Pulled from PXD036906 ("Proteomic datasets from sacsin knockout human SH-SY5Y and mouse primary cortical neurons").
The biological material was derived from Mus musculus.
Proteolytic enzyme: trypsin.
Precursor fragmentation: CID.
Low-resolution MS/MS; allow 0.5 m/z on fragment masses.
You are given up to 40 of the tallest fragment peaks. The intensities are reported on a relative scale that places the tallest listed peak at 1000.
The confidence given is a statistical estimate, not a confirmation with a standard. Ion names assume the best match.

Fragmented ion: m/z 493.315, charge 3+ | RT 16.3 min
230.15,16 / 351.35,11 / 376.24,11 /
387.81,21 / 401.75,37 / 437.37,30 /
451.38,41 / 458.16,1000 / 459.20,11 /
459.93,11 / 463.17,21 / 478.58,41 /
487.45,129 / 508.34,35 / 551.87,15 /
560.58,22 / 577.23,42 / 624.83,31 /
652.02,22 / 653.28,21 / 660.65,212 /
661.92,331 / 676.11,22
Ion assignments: 463.17 -> y2; 577.23 -> y3; 401.75 -> b4^2+; 451.38 -> b5^2+; 508.34 -> b6^2+; 487.45 -> precursor-H2O^3+
Candidate: [+229.1629]-K[+229.1629]GGTVNSK[+229.1629]
P(correct): 0.90
Modified residues: a TMT 6/10/11-plex tag on the N-terminus, a TMT 6/10/11-plex tag on K1 and a TMT 6/10/11-plex tag on K8; Calculated mass: 1476.9233 Da; Intensity explained: 14%; Bond coverage: 3 of 7; Residues the ladder does not order: K1-T4, S7-K8